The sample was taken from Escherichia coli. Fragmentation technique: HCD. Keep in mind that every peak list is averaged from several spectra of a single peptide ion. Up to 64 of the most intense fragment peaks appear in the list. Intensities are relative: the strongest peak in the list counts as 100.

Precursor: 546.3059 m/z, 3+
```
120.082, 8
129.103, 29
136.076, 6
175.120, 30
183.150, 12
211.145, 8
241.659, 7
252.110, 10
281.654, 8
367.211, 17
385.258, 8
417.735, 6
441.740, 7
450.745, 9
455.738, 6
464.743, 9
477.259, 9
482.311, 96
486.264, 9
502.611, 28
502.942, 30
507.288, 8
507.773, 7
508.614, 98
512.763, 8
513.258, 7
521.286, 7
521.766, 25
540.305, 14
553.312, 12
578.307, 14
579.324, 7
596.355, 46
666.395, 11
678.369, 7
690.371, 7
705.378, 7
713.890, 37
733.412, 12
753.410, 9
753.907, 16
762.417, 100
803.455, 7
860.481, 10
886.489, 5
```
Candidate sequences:
#1 IPALRDHTHNPPIR [confident]
Modifications: none | Elemental formula: C72H117N25O19 | Calculated monoisotopic mass: 1635.8958 Da | Backbone bonds with an ion: 10 of 13
Ion assignments: y1 at 175.120; a2 at 183.150; b2 at 211.145; y4(2+) at 241.659; HN internal at 252.110; y6(2+) at 367.211; y3 at 385.258; y7(2+) at 417.735; y8-H2O(2+) at 477.259; y4 at 482.311; y8(2+) at 486.264; y13(3+) at 508.614; b9(2+) at 521.286; prec-H2O(3+) at 540.305; PALRD internal at 553.312; b10(2+) at 578.307; y5-NH3 at 579.324; y5 at 596.355; b6 at 666.395; y11(2+) at 678.369; PALRDH internal at 690.371; y12-NH3(2+) at 705.378; y12(2+) at 713.890; y6 at 733.412; y13-H2O(2+) at 753.410; y13-NH3(2+) at 753.907; y13(2+) at 762.417; b7 at 803.455; b8-H2O at 886.489